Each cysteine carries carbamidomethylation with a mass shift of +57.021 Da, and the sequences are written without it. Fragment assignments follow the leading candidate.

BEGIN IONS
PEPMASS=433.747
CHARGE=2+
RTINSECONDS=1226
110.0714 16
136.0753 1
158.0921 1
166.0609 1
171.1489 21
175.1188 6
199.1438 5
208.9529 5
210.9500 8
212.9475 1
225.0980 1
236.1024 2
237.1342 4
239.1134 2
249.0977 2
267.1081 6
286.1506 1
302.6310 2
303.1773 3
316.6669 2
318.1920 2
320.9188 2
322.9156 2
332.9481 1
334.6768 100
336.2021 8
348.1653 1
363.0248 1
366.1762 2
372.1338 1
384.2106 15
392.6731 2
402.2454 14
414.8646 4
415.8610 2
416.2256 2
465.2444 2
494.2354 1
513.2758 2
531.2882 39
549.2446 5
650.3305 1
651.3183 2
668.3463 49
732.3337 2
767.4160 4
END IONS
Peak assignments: 175.1188 (y1 +R), 303.1773 (y2 +Q), 402.2454 (y3 +V), 531.2882 (y4 +E), 668.3463 (y5 +H), 334.6768 (y5++), 767.4160 (y6 +V), 384.2106 (y6++), 199.1438 (b2 +VV), 336.2021 (b3 +H), 465.2444 (b4 +E), 158.0921 (y1-NH3), 286.1506 (y2-NH3), 513.2758 (y4-H2O), 650.3305 (y5-H2O), 651.3183 (y5-NH3), 318.1920 (b3-H2O), 171.1489 (a2), 237.1342 (int. VH), 239.1134 (int. HE-CO), 249.0977 (int. HE-H2O), 267.1081 (int. HE), 348.1653 (int. VHE-H2O), 366.1762 (int. VHE), 494.2354 (int. HEVQ), 110.0714 (immonium H)
Leading candidate: VVHEVQR (prob. 99%)
Modifications: none
Calculated mass: 865.4770 Da
Matched intensity: 87%
Observed mass: 865.479 Da

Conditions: This one is from Homo sapiens. The technique used to fragment the peptides was HCD.